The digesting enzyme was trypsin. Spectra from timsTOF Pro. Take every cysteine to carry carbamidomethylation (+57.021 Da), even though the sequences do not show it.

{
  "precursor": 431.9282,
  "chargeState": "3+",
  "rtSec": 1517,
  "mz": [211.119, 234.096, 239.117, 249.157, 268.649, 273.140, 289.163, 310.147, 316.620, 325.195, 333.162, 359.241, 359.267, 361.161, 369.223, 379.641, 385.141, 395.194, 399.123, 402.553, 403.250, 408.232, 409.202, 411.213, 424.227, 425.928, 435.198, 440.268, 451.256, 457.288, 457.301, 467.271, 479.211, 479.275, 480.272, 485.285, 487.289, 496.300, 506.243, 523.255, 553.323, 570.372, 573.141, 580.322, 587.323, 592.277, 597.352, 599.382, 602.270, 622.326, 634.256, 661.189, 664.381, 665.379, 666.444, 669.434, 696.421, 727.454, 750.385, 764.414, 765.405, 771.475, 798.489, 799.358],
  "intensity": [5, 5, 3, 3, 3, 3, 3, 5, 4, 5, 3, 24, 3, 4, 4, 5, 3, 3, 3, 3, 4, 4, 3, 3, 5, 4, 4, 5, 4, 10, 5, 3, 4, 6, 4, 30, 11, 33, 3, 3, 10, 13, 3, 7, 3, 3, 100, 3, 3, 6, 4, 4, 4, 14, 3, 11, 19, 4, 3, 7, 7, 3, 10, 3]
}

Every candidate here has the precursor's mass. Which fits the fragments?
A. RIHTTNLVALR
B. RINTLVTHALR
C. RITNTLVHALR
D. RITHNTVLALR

RINTLVTHALR (B).

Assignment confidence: near certain
Fragment assignments: 359.241: y3 +ALR | 496.300: y4 +H | 597.352: y5 +T | 696.421: y6 +V | 485.285: b4 | 798.489: b7 +LVT | 479.275: y4-NH3 | 580.322: y5-NH3 | 467.271: b4-H2O | 457.288: a4 | 425.928: parent-H2O+++ | 211.119: internal-TH-CO | 239.117: internal-TH